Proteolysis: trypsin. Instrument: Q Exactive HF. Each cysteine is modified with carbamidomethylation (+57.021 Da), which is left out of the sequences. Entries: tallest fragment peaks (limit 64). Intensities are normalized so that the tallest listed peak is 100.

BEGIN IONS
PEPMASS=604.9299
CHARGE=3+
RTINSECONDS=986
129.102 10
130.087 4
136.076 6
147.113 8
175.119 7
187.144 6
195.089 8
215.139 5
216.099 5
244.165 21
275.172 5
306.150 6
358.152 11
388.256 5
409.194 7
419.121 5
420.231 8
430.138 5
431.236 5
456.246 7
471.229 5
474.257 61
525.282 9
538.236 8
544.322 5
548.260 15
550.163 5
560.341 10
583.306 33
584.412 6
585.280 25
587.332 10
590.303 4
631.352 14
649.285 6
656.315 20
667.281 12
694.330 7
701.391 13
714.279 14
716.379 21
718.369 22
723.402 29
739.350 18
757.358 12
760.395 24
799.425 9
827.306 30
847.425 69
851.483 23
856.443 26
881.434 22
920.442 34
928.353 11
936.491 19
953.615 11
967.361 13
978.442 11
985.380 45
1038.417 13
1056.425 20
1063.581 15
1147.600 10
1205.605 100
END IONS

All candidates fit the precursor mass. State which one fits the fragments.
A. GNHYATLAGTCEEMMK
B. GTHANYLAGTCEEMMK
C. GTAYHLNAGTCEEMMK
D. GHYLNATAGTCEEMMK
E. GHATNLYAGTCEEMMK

Answer: D

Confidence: 99%
Explained peaks:
| m/z | ion |
|---|---|
| 129.10 | y1-H2O |
| 130.09 | y1-NH3 |
| 136.08 | immonium Y |
| 147.11 | y1 |
| 195.09 | b2 |
| 358.15 | b3 |
| 409.19 | y3 |
| 419.12 | int CEE |
| 471.23 | b4 |
| 538.24 | y4 |
| 550.16 | int CEEM |
| 585.28 | b5 |
| 656.32 | b6 |
| 667.28 | y5 |
| 739.35 | b7-H2O |
| 757.36 | b7 |
| 827.31 | y6 |
| 928.35 | y7 |
| 967.36 | y8-H2O |
| 985.38 | y8 |
| 1038.42 | y9-H2O |
| 1056.43 | y9 |